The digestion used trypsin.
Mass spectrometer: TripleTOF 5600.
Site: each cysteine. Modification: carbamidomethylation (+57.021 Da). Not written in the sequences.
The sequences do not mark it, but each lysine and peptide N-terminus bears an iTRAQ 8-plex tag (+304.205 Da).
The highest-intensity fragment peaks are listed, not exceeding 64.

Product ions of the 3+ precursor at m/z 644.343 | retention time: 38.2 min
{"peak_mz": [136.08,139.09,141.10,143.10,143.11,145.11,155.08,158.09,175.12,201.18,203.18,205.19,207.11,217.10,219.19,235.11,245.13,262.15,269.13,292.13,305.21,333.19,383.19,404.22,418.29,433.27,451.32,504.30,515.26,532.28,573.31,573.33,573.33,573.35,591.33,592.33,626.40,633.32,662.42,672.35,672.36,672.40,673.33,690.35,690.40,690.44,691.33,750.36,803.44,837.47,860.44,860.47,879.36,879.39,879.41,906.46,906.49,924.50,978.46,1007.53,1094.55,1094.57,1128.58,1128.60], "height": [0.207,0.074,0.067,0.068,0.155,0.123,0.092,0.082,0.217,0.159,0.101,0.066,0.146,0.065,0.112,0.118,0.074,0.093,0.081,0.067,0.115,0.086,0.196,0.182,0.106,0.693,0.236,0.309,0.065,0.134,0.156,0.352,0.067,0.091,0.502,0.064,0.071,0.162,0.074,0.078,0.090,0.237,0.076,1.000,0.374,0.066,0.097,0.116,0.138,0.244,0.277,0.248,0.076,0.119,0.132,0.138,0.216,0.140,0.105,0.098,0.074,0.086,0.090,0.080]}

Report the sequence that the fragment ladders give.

For precursor m/z 644.343 and charge 3+: neutral mass 1930.007 Da.

y ladder, starting at 19.018 for water plus a proton, read from the C-terminus:
y1 175.12: +156.10 = R
y2 262.15: +87.03 = S
y3 333.19: +71.04 = A
y4 404.22: +71.03 = A
y5 532.28: +128.06 = Q
y6 633.32: +101.04 = T
y7 690.35: +57.03 = G
y8 803.44: +113.09 = L/I
y9 860.47: +57.03 = G
y10 1007.53: +147.06 = F
y11 1094.55: +87.02 = S
Beyond the last y ion, up to the whole peptide (MH+): 836.46 = an unresolved gap

b series | from N-terminus | start H+ (1.007):
b1 433.27: +432.26 = Q with the terminal +304.21
b2 504.30: +71.03 = A
b3 591.33: +87.03 = S
b4 690.40: +99.07 = V
b5 837.47: +147.07 = F
b6 924.50: +87.03 = S
b8 1128.60: +204.10 = a gap (could be F + G, in either order)

So the match is QASVFSFGLGTQAASR, and its mass works out to 1930.022 Da. The ladders do not distinguish L from I.

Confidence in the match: 0.99
Annotated peaks: y7 at 690.35, b1 at 433.27, b3 at 591.33, b4 at 690.40, b2 at 504.30, y9 at 860.47, b5 at 837.47, b4-H2O at 672.40, y1 at 175.12, b6-H2O at 906.49, y4 at 404.22, y6 at 633.32, internal FS-CO at 207.11, b6 at 924.50, y8 at 803.44, y5 at 532.28, internal FS at 235.11, tag ion at 305.21, y10 at 1007.53, y2 at 262.15, y3 at 333.19, y1-NH3 at 158.09, b8 at 1128.60, y7-H2O at 672.35, y7-NH3 at 673.33, y11 at 1094.55, y2-NH3 at 245.13, internal SFG at 292.13, b3-H2O at 573.33, internal FS-H2O at 217.10, y5-NH3 at 515.26